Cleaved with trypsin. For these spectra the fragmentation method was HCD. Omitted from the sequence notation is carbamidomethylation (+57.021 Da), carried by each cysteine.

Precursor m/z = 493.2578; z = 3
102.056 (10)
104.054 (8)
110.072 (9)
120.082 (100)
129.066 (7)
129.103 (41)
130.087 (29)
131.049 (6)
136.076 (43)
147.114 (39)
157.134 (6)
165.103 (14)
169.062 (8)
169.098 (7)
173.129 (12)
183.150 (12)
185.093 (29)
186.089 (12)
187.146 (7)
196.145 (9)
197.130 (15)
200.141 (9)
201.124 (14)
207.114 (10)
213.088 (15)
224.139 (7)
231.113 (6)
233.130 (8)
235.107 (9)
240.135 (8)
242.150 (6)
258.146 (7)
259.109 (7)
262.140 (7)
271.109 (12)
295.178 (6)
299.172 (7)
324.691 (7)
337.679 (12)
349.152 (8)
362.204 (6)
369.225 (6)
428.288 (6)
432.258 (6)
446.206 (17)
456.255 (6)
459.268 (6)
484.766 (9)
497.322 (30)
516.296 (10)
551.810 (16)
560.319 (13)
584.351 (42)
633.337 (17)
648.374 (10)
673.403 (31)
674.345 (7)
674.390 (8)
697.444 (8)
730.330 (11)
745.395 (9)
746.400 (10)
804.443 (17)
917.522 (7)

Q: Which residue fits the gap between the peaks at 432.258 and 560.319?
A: That is a gap of 128.061, so it matches glutamine (Q) (residue mass 128.059).

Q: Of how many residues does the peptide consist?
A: It contains 12 residues.

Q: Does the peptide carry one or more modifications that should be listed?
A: The answer is no.

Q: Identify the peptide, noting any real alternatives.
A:
  DPYANLMLQREK (0.99)

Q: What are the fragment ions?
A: 102.056 (E immonium), 104.054 (M immonium), 129.103 (y1-H2O+), 130.087 (y1-NH3+), 136.076 (Y immonium), 147.114 (y1+), 185.093 (a2+), 213.088 (b2+), 258.146 (y2-H2O+), 299.172 (internal ANL), 349.152 (internal YAN), 432.258 (y3+), 446.206 (internal PYAN), 459.268 (y7++), 516.296 (y8++), 551.810 (y9++), 560.319 (y4+), 633.337 (y10++), 673.403 (y5+), 804.443 (y6+), 917.522 (y7+)

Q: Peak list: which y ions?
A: y1, y3, y4, y5, y6, y7, y8, y9 and y10.

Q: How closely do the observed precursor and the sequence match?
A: Calculated m/z 493.2538 implies an error of +8.2 ppm.